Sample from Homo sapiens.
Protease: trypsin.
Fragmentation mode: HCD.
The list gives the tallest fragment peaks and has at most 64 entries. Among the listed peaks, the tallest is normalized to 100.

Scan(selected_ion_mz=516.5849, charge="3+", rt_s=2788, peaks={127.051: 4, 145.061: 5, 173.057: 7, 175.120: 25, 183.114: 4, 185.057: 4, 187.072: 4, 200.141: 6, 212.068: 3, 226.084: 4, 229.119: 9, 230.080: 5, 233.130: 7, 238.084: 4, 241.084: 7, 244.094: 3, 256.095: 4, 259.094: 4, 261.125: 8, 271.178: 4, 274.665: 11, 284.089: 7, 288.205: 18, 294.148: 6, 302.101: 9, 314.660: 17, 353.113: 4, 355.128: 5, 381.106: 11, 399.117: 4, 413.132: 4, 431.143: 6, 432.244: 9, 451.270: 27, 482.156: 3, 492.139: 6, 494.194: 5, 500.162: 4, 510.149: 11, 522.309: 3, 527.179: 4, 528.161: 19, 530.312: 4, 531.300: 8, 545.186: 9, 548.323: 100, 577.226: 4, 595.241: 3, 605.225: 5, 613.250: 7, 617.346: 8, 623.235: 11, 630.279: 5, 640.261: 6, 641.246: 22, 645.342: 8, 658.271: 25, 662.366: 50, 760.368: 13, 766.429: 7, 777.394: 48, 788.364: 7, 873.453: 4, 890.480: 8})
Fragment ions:
ion	m/z
y4	548.323
y5	662.366
y6	777.394
y3	451.270
y1	175.120
b6	658.271
b6-NH3	641.246
b5-NH3	528.161
y2	288.205
y6-NH3	760.368
y4^2	274.665
internal-ID	229.119
b3	302.101
b5	545.186
y4-NH3	531.300
y5-NH3	645.342
internal-PY	261.125
y7	890.480
internal-EE-H2O	241.084
internal-PY-CO	233.130
b3-H2O	284.089
b2	173.057
b4	431.143
b6-H2O	640.261
internal-DN	230.080
a2	145.061
a6	630.279
b4-H2O	413.132
internal-GE	187.072
y4-H2O	530.312
internal-EN-H2O	226.084
y2-NH3	271.178
y7-NH3	873.453
b5-H2O	527.179
internal-EE	259.094
internal-EN	244.094
Match: N[Deamidated]GEENIIDNPYLR
Confidence: 0.99
Elemental formula: C66H102N18O25; Calculated monoisotopic mass: 1546.7264 Da; Mass error: +4.2 ppm; Protein: Transcription initiation factor TFIID subunit 8 (TAF8, Q7Z7C8); Precursor neutral mass: 1546.733 Da